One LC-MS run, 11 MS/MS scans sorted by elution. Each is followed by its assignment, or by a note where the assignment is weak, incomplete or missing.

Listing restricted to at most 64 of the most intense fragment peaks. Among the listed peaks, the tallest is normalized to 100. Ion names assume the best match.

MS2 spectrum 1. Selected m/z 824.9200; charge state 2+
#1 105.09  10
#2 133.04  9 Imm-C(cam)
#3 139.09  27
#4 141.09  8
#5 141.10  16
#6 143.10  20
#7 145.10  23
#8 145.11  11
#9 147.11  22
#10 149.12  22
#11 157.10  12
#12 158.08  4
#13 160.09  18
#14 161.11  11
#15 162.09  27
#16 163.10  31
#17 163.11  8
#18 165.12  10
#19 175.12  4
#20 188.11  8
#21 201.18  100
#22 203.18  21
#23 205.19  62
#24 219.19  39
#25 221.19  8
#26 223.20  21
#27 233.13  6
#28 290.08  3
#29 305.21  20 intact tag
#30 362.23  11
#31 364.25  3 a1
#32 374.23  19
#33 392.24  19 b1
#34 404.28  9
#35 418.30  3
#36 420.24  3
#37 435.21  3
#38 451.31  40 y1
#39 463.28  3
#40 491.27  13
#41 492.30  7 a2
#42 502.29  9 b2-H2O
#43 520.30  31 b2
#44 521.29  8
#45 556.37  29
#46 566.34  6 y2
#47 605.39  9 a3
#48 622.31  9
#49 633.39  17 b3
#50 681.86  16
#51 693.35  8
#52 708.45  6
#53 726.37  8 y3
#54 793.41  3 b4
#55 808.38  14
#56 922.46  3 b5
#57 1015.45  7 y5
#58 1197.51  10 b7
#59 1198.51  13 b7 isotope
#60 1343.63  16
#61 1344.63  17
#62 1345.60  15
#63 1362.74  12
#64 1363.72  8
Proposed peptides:
1. [iTRAQ8plex]-SQLC[Carbamidomethyl]EC[Carbamidomethyl]DK[iTRAQ8plex] isolated at M+1 (confident)
Modifications: an iTRAQ 8-plex tag on the N-terminus, carbamidomethylation on C4, carbamidomethylation on C6 and an iTRAQ 8-plex tag on K8; Formula: C53[13C]14H114N18[15N]2O23S2; Cleavages seen: 7 of 7; Organism: Homo sapiens

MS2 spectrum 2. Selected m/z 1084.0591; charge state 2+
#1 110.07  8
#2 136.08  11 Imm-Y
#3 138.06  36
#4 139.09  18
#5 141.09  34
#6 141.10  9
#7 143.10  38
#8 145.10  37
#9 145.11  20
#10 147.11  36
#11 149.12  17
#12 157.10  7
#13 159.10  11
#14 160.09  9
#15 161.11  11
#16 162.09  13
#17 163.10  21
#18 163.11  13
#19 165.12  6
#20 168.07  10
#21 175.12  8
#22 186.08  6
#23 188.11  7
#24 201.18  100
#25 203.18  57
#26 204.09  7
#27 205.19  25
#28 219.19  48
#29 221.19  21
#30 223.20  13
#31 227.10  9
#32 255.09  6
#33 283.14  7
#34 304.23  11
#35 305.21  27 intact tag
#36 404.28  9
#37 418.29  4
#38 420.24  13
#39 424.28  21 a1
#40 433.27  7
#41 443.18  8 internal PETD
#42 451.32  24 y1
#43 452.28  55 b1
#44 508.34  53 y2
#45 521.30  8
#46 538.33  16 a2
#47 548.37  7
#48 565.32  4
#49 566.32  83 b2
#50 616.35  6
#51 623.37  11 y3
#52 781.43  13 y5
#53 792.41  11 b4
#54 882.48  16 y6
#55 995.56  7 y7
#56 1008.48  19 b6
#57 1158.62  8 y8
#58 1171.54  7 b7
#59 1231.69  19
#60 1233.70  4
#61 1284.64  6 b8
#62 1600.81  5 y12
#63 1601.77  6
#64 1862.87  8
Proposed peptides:
1. [iTRAQ8plex]-FNPETDYLTGTDGK[iTRAQ8plex] isolated at M+1 (confident)
Modifications: an iTRAQ 8-plex tag on the N-terminus and an iTRAQ 8-plex tag on K14; Formula: C82[13C]14H148N22[15N]2O32; Cleavages seen: 10 of 13; Organism: Homo sapiens

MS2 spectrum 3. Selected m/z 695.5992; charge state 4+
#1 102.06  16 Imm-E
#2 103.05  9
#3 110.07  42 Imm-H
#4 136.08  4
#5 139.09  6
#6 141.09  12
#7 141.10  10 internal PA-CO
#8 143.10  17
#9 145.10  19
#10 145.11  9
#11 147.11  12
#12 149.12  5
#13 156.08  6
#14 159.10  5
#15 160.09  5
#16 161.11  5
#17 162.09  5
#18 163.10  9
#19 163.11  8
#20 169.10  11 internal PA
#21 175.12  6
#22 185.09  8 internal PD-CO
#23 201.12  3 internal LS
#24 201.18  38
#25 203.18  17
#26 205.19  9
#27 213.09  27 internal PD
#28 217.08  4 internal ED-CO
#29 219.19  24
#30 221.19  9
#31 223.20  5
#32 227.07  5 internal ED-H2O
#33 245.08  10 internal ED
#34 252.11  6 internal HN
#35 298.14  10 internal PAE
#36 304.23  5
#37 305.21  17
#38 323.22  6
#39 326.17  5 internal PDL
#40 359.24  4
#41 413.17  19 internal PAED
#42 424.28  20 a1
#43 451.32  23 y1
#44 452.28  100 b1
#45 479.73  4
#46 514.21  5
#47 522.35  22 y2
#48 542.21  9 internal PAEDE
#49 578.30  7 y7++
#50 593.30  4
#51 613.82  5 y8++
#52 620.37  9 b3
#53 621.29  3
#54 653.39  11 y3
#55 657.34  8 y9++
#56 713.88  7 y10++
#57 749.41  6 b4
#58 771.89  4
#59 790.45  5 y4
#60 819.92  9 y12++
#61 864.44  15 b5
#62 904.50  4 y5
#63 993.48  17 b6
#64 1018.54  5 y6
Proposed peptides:
1. [iTRAQ8plex]-FPAEDEFPDLSAHNNHMAK[iTRAQ8plex] isolated at M+1 (confident)
Modifications: an iTRAQ 8-plex tag on the N-terminus and an iTRAQ 8-plex tag on K19; Formula: C109[13C]14H184N32[15N]2O37S; Cleavages seen: 16 of 18; Organism: Homo sapiens

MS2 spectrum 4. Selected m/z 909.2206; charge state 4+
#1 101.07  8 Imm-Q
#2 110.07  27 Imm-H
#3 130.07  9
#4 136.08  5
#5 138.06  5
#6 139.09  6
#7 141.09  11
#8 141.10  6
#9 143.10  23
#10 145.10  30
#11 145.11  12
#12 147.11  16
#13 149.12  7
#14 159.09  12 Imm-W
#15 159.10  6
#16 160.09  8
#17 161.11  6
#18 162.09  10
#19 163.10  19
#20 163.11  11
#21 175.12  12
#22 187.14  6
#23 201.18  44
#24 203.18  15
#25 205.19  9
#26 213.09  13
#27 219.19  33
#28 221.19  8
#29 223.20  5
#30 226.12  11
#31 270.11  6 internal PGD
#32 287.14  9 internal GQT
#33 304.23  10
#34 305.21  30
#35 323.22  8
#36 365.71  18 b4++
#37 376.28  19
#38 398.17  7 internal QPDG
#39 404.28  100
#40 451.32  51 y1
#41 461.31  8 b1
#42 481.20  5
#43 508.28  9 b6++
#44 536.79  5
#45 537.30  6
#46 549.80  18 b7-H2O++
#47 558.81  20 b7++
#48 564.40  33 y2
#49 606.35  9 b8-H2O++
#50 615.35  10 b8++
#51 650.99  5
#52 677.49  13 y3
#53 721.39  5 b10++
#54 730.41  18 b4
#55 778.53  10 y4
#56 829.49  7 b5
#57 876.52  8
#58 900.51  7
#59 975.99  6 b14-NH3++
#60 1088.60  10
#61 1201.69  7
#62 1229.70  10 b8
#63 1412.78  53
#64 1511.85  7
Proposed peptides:
1. [iTRAQ8plex]-RPGDVWTLPDQC[Carbamidomethyl]HTVTC[Carbamidomethyl]QPDGQTLLK[iTRAQ8plex] isolated at M+3 (probable)
Modifications: an iTRAQ 8-plex tag on the N-terminus, carbamidomethylation on C12, carbamidomethylation on C17 and an iTRAQ 8-plex tag on K26; Formula: C143[13C]14H252N44[15N]2O48S2; Cleavages seen: 11 of 25; Organism: Homo sapiens

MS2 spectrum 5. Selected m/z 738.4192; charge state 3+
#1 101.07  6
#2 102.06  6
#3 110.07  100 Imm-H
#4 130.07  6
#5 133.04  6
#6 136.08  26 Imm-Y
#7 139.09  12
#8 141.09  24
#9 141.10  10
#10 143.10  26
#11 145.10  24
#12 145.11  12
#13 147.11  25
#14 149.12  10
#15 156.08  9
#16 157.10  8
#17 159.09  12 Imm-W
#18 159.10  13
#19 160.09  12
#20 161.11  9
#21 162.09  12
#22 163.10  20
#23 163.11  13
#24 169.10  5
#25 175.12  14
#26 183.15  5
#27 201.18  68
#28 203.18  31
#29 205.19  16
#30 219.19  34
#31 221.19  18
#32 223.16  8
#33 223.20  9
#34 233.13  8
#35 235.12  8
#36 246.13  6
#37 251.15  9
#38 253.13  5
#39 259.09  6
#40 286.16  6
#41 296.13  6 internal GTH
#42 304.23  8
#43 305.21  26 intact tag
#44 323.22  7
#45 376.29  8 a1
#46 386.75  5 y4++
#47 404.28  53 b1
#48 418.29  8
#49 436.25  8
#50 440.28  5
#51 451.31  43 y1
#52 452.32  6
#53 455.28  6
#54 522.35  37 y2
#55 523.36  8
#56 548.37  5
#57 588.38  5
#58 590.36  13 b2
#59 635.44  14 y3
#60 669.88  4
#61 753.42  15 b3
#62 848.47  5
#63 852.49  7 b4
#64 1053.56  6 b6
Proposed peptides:
1. [iTRAQ8plex]-VWYVSNIDGTHIAK[iTRAQ8plex] isolated at M+2 (confident)
Modifications: an iTRAQ 8-plex tag on the N-terminus and an iTRAQ 8-plex tag on K14; Formula: C88[13C]14H159N25[15N]2O27; Cleavages seen: 9 of 13; Organism: Homo sapiens

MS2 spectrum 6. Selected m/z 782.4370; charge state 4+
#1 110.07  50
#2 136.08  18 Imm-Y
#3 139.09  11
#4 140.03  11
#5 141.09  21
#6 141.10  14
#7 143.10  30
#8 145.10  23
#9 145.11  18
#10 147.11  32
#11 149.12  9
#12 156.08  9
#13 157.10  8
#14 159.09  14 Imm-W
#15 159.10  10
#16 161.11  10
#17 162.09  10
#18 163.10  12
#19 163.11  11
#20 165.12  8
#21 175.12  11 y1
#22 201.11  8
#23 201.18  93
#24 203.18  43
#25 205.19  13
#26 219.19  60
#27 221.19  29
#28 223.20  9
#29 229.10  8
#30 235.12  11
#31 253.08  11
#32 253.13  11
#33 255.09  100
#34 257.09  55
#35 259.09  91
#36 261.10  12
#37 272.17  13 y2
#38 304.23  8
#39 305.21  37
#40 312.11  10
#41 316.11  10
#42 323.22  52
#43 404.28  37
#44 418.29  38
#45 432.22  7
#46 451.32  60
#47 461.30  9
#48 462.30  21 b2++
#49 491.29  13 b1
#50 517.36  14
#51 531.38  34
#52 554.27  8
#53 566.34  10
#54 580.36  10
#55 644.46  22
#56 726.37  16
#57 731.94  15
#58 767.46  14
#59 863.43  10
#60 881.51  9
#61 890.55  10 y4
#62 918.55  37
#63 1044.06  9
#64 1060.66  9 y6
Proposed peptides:
1. [iTRAQ8plex]-WK[iTRAQ8plex]PPMIDN[Deamidated]PSYQGIWK[iTRAQ8plex]PR (unlikely)
2. [iTRAQ8plex]-WK[iTRAQ8plex]PPMIDNPSYQGIWK[iTRAQ8plex]PR isolated at M+1 (unlikely)
3. [iTRAQ8plex]-WK[iTRAQ8plex]PPMIDNPSYQ[Deamidated]GIWK[iTRAQ8plex]PR (unlikely)

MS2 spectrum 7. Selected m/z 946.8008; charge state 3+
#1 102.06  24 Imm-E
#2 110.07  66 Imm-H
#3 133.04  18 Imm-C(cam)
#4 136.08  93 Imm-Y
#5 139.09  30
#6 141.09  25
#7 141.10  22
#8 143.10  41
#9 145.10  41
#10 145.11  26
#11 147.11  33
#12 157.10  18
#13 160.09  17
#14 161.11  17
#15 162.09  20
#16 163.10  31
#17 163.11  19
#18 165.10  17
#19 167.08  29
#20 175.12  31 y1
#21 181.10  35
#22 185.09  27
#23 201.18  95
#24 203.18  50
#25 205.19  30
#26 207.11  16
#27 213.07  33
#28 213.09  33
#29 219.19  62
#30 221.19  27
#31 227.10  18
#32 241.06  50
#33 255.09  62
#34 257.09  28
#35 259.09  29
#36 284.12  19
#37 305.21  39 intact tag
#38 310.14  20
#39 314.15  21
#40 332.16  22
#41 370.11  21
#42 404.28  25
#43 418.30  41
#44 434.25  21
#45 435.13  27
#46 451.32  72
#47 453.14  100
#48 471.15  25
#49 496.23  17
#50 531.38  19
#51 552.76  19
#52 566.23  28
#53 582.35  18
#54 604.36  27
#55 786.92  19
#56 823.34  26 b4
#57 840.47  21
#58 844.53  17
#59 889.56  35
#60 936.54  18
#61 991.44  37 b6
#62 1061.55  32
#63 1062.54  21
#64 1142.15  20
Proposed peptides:
1. [iTRAQ8plex]-NEC[Carbamidomethyl]DPALALLSDYVLHNSNTMR isolated at M+1 (possible)

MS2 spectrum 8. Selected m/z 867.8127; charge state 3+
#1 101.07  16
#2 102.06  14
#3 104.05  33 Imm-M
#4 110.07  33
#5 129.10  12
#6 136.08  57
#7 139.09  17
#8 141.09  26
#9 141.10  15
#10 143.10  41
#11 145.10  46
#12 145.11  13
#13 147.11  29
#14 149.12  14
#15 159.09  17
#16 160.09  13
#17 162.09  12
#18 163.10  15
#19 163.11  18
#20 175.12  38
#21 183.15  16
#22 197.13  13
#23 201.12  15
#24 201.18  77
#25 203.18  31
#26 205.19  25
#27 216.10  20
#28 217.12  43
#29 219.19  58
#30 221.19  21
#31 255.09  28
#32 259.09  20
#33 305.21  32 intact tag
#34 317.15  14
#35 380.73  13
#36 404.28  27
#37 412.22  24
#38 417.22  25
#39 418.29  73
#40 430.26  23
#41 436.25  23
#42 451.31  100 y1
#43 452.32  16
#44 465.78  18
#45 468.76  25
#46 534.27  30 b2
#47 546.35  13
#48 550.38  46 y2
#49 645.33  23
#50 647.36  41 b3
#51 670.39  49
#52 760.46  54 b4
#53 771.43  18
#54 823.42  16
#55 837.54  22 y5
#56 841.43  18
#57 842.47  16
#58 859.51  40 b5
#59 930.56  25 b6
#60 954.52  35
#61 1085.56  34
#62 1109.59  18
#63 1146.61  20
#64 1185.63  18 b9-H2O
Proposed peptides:
1. [iTRAQ8plex]-NDLLVAADSITN[Deamidated]TMSSLVK[iTRAQ8plex] (likely)
2. [iTRAQ8plex]-NDLLVAADSITNTMSSLVK[iTRAQ8plex] isolated at M+1 (unlikely)

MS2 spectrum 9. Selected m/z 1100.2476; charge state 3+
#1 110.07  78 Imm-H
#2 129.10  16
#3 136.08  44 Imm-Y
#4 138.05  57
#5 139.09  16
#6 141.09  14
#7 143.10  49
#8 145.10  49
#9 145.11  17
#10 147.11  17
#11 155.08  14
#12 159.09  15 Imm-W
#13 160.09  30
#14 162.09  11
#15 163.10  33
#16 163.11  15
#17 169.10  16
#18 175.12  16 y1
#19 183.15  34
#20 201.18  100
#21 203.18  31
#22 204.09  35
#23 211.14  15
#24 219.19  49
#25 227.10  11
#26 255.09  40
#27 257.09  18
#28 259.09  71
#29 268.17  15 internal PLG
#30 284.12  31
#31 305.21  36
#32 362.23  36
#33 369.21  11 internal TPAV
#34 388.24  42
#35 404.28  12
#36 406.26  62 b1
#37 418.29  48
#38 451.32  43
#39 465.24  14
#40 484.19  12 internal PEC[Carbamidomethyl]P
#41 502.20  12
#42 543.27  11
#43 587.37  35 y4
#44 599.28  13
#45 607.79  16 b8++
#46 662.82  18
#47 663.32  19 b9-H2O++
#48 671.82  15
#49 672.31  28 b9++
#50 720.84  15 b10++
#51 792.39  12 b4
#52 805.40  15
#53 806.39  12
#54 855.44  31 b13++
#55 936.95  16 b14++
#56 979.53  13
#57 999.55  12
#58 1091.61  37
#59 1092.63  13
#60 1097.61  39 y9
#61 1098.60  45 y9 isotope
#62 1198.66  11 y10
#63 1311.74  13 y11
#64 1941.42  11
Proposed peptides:
1. [iTRAQ8plex]-TPEC[Carbamidomethyl]PSHTQ[Deamidated]PLGVYLLTPAVQDLWLR isolated at M+2 (likely)
2. [iTRAQ8plex]-TPEC[Carbamidomethyl]PSHTQPLGVYLLTPAVQDLWLR isolated at M+3 (unlikely)

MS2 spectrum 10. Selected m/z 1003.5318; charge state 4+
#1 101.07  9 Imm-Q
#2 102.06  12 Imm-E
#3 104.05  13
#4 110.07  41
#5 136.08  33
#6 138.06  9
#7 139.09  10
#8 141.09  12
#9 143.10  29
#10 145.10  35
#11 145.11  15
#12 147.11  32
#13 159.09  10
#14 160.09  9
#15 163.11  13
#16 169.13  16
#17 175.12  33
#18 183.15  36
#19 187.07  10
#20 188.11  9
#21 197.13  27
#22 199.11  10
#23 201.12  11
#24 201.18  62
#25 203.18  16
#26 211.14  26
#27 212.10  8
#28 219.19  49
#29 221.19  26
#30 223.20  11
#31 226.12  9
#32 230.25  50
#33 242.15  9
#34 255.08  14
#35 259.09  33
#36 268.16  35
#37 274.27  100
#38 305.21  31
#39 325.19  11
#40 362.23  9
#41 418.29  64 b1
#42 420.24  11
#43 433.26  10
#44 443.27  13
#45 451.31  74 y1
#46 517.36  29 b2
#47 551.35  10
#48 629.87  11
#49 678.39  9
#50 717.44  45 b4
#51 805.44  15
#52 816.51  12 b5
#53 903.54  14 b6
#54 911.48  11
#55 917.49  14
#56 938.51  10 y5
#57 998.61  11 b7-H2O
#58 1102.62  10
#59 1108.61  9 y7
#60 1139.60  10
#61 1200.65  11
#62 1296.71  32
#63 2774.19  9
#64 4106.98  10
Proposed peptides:
1. [iTRAQ8plex]-LVAEVSLQNPLPVALEGC[Carbamidomethyl]TFTVEGAGLTEEQK[iTRAQ8plex] isolated at M+3 (probable)
Modifications: an iTRAQ 8-plex tag on the N-terminus, carbamidomethylation on C18 and an iTRAQ 8-plex tag on K32; Formula: C163[13C]14H291N43[15N]2O57S; Cleavages seen: 8 of 31; Organism: Homo sapiens

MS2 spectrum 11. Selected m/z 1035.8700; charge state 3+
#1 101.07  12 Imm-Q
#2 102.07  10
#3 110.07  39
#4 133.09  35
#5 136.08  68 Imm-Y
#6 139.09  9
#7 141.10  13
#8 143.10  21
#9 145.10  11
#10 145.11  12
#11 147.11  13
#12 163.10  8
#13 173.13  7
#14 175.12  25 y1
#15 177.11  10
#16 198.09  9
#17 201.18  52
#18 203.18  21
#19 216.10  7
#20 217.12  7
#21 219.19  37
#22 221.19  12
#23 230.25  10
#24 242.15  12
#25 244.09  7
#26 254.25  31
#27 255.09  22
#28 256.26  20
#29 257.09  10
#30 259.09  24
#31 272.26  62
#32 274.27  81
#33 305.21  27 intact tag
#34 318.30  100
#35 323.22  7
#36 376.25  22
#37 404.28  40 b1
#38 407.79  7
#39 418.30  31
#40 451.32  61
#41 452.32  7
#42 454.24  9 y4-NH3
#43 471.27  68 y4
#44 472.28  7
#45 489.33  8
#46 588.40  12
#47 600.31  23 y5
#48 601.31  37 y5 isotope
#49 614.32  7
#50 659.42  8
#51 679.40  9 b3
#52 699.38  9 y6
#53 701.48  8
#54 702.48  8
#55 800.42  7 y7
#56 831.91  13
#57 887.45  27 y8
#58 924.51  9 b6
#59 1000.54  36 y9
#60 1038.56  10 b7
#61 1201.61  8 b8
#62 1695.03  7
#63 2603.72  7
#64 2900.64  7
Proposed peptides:
1. [iTRAQ8plex]-VFQSSANYAENFIQSIISTVEPAQR isolated at M+2 (probable)
Modifications: an iTRAQ 8-plex tag on the N-terminus; Formula: C131[13C]7H215N36[15N]O44; Cleavages seen: 12 of 24; Organism: Homo sapiens

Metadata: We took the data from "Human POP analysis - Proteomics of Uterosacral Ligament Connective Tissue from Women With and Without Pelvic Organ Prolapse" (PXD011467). The sample analysed here came from Homo sapiens. The enzyme used for digestion was trypsin. Spectrometer: Q Exactive.